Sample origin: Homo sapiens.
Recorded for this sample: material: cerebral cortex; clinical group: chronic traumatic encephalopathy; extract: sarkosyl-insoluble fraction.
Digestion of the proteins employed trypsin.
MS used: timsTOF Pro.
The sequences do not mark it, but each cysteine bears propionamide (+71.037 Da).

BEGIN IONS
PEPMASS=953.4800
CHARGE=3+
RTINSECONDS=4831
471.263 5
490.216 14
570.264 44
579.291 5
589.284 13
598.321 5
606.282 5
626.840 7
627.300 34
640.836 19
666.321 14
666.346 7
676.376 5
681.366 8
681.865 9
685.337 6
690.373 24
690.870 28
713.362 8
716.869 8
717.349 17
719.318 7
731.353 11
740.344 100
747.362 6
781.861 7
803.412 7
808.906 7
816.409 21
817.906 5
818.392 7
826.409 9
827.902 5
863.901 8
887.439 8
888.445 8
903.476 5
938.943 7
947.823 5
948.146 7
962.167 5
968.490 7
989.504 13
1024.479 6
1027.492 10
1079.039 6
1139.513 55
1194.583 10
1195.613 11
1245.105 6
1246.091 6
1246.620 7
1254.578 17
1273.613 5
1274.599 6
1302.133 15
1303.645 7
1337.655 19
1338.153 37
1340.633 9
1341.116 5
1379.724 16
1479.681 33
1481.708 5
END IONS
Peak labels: y6 at 740.344, y9 +SSL at 1027.492, y11^2 +PE at 627.300, y13 +PE at 1479.681, y21^2 at 1194.583, y22^2 +T at 1245.105, y23^2 +G at 1273.613, y24^2 +G at 1302.133, y25^2 +A at 1337.655, b6 at 471.263, b13^2 at 640.836, b14 +V at 1379.724, b14^2 at 690.373, b16^2 +PE at 803.412, y10-NH3 at 1139.513, y10-NH3^2 at 570.264, y13-H2O^2 at 731.353, b8-H2O at 685.337, b14-H2O^2 at 681.366, b14-H2O^2 isotope at 681.865, b14^2 isotope at 690.870, y25^2 isotope at 1338.153
Rank 1: ALAGGTTMIIDHVVPEPESSLTEAYEK
ID confidence: very likely
Elemental formula: C125H200N30O44S
Explained intensity: 60%
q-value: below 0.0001
Protein's organism: Homo sapiens
Measured neutral mass: 2857.418 Da
Stretches of unproven order: A1-L2, T7-V13, P15-E16, P17-E18, S19-L21, T22-K27